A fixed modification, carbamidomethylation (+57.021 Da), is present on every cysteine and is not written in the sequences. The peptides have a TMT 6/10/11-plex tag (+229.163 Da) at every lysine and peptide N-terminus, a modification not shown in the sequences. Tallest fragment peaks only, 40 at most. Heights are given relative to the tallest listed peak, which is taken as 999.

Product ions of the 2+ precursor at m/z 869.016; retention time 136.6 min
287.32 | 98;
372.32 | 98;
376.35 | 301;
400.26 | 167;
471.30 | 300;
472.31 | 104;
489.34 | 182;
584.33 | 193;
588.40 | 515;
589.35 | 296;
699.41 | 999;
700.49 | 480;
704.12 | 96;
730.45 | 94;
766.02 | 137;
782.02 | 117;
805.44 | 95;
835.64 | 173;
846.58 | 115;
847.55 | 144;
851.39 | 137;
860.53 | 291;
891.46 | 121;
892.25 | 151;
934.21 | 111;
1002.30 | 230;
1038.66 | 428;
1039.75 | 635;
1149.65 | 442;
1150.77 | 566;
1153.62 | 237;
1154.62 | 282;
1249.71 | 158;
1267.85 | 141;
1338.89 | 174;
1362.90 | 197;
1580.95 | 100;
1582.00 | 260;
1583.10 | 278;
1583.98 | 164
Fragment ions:
b1: 287.32
a2: 372.32
y1: 376.35
b2: 400.26
b3: 471.30
y2: 489.34
b4: 584.33
y3: 588.40
b5: 699.41
b5 iso1: 700.49
b6: 846.58
y6: 891.46
y7: 1038.66
b9: 1149.65
y8: 1153.62
y9-NH3: 1249.71
Ranking:
1. GLAIDFSTDVLK (0.99)
PTMs: only the fixed ones
Intensity explained: 49%
Bond coverage: 9 of 11
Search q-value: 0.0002
Protein match: Histidine kinase (PAPYR_3615, A0ABQ8UM18)
Species: Paratrimastix pyriformis

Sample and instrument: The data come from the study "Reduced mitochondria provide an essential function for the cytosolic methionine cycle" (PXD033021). Sampled organism(s): Paratrimastix pyriformis. The sample: material: cells; tmt channels: differential centrifugation subcellular fractions (LOPIT). Cleaved with trypsin. Acquisition details: instrument Orbitrap Fusion, fragmentation CID. Fragment masses are of low resolution, good to about 0.5 m/z.